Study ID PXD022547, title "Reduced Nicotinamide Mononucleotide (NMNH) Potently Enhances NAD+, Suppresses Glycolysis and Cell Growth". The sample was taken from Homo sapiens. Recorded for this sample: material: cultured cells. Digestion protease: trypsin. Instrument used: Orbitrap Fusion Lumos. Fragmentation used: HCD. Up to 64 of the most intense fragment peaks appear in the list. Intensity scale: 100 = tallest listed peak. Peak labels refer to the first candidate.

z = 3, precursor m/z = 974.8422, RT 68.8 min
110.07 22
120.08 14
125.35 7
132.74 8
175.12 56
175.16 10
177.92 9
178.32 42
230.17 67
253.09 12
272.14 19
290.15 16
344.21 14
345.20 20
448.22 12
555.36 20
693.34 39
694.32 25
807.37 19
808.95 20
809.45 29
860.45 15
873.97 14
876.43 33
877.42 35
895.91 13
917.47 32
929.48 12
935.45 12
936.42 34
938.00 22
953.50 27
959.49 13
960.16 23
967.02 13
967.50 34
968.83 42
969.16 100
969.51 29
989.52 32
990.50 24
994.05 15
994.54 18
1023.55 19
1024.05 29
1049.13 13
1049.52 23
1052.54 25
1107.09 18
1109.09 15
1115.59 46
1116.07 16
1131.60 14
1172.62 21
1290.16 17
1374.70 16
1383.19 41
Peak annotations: y1+ at 175.12, y2+ at 290.15, y4+ at 448.22, y8+ at 877.42, y9+ at 990.50, y13++ at 809.45, y14++ at 873.97, y15++ at 938.00, y16++ at 994.54, y18++ at 1115.59, y21++ at 1290.16, b1+ at 344.21, b4+ at 693.34, b5+ at 807.37, b6+ at 935.45, b11++ at 860.45, b12++ at 917.47, b13++ at 967.02, b14++ at 1023.55, b17++ at 1172.62, b21++ at 1374.70, y2-H2O+ at 272.14, y15-NH3++ at 929.48, y18-NH3++ at 1107.09, precursor-H2O+++ at 968.83, precursor-NH3+++ at 969.16, imm. F at 120.08, intact tag at 230.17, b14++ isotope at 1024.05
ID: [TMT6plex]-NFSDNQLQEGK[TMT6plex]NVIGLQMGTN[Deamidated]R (0.90)
Mods: a TMT 6/10/11-plex tag on the N-terminus, a TMT 6/10/11-plex tag on K11 and deamidation on N21; Chemical formula: C118[13C]8H206N34[15N]2O41S; Calculated monoisotopic mass: 2921.5071 Da; Share of listed intensity explained: 57%; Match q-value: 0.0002; Source protein: Transgelin-2 (TAGLN2, P37802); Protein's organism: Homo sapiens; Observed mass: 2921.505 Da; Residues whose order the peaks leave open: F2-D4, G10-K11, G15-Q17, G19-T20